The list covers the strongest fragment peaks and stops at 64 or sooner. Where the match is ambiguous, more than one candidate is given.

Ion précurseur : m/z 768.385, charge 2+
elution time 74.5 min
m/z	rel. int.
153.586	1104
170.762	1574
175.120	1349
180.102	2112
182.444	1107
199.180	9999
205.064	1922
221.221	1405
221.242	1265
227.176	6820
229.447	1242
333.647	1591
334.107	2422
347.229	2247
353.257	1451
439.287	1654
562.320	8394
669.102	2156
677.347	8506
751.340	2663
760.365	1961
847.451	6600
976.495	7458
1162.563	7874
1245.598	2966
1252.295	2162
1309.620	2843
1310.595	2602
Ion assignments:
ion	m/z
y3	347.23
y6	562.32
y7	677.35
y9	847.45
y10	976.50
y12	1162.56
b2	227.18
y13-CH4SO	1245.60
a2	199.18
int(M[Oxidation]G)	205.06
int(M[Oxidation]GE)	334.11
Suggested sequence: IIM[Oxidation]GEEGIDGGTISK
How sure: near certain, 99%
PTMs: oxidation on M3
Formula: C64H110N16O25S
Theoretical neutral mass: 1534.7549 Da
Bonds covered: 7 of 14
Species: Bdellovibrio bacteriovorus

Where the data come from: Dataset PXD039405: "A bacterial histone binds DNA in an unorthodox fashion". Experimental condition: organism: Bdellovibrio bacteriovorus; material: cells; extract: whole cell extract; method: Q Exactive, HCD, 120 min gradient. enzyme=trypsin. Note that fragmentation was by HCD.